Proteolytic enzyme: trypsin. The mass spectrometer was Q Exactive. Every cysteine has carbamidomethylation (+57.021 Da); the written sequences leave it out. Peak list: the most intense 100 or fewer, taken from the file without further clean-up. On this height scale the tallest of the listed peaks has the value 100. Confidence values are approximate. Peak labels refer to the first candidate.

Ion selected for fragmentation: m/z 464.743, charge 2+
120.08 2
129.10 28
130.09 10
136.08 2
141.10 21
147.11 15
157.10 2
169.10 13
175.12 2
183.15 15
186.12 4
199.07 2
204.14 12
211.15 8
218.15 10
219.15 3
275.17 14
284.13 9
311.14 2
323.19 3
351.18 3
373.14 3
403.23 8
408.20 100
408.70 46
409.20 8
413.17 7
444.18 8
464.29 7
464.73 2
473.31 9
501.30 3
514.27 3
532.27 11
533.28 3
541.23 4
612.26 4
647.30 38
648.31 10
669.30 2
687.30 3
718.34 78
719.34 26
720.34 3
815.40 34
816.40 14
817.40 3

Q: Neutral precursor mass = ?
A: From (m/z − 1.00728) × 2 we get 927.471 Da.

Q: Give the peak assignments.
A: 129.10 (y1-H2O+) | 130.09 (y1-NH3+) | 141.10 (PA-CO internal) | 147.11 (y1+) | 169.10 (PA internal) | 183.15 (a2+) | 186.12 (y2-H2O+) | 204.14 (y2+) | 211.15 (b2+) | 275.17 (y3+) | 284.13 (PAD internal) | 373.14 (DEQ internal) | 403.23 (y4+) | 408.20 (y8++) | 408.70 (y8++ 13C) | 409.20 (y8++ 13C2) | 413.17 (PADE internal) | 444.18 (ADEQ internal) | 514.27 (y5-H2O+) | 532.27 (y5+) | 533.28 (y5+ 13C) | 541.23 (PADEQ internal) | 647.30 (y6+) | 648.31 (y6+ 13C) | 718.34 (y7+) | 719.34 (y7+ 13C) | 720.34 (y7+ 13C2) | 815.40 (y8+) | 816.40 (y8+ 13C) | 817.40 (y8+ 13C2)

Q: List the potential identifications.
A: LPADEQAGK, 99%

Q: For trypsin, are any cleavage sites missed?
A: Count: 0.

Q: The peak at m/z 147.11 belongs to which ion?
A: The peak at m/z 147.11 is the ion y1+, which here means the last residue (K), charge 1+.